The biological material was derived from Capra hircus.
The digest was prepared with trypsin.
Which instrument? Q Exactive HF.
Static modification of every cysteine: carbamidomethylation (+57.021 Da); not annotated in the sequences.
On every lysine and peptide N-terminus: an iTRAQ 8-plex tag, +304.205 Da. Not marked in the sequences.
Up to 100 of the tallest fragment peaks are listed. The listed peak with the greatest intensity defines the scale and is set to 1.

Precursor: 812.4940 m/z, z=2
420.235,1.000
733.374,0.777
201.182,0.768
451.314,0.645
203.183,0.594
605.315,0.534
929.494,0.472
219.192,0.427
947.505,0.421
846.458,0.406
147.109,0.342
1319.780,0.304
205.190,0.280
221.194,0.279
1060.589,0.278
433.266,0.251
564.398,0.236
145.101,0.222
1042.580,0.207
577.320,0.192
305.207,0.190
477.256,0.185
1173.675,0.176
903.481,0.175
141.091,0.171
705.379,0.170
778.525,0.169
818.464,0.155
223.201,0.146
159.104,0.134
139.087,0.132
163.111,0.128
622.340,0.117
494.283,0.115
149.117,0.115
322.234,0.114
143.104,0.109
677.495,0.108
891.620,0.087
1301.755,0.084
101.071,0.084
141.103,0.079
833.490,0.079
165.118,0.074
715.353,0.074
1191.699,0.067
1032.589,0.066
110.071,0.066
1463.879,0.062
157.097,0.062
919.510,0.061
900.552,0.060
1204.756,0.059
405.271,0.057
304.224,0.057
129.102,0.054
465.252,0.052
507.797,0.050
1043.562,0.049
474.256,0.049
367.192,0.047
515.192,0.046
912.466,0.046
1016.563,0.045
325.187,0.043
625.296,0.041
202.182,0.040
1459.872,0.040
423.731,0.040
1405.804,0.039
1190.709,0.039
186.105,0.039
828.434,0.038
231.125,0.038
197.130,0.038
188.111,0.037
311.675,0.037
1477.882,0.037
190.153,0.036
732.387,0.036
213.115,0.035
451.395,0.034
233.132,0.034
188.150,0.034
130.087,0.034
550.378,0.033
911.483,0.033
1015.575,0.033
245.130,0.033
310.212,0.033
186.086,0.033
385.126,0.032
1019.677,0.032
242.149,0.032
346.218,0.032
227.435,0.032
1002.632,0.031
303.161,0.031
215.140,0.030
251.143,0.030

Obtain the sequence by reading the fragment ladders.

A precursor at m/z 812.4940 with charge 2+ means a neutral mass of 1622.973 Da.

y-ion ladder, read starting at the C-terminus, from H2O plus a proton (19.018):
y1 451.314: +432.296 = K(+304.21)
y2 564.398: +113.084 = L/I
y3 677.495: +113.097 = L/I
y4 778.525: +101.030 = T
y5 891.620: +113.095 = L/I
y6 1019.677: +128.057 = Q
y8 1204.756: +185.079 = a gap that may be A + N, or G + Q (this step gives no order)
The whole peptide (MH+) lies 419.22 above the last y ion, matching D with the terminal +304.21

b ladder, starting at 1.007 for a proton, read from the N-terminus:
b1 420.235: +419.228 = D with the terminal +304.21
b2 477.256: +57.021 = G
b3 605.315: +128.059 = Q
b4 733.374: +128.059 = Q
b5 846.458: +113.084 = L/I
b6 947.505: +101.047 = T
b7 1060.589: +113.084 = L/I
b8 1173.675: +113.086 = L/I
Subtracting water and the last b ion from MH+: 432.30 = K(+304.21)

The matching sequence is DGQQLTLLK, which has a calculated mass of 1622.982 Da. Caveat: nothing in these steps tells L from I.

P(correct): 99%
Labelled peaks: immonium Q 101.071, int GQ 186.086, int QL 242.149, b1 420.235, y1 451.314, b2 477.256, y2 564.398, a3 577.320, b3 605.315, y3 677.495, a4 705.379, b4-H2O 715.353, b4 733.374, y4 778.525, a5 818.464, b5-H2O 828.434, b5 846.458, y5 891.620, a6 919.510, b6-H2O 929.494, b6 947.505, y6-NH3 1002.632, y6 1019.677, a7 1032.589, b7-H2O 1042.580, b7-NH3 1043.562, b7 1060.589, b8 1173.675, y8 1204.756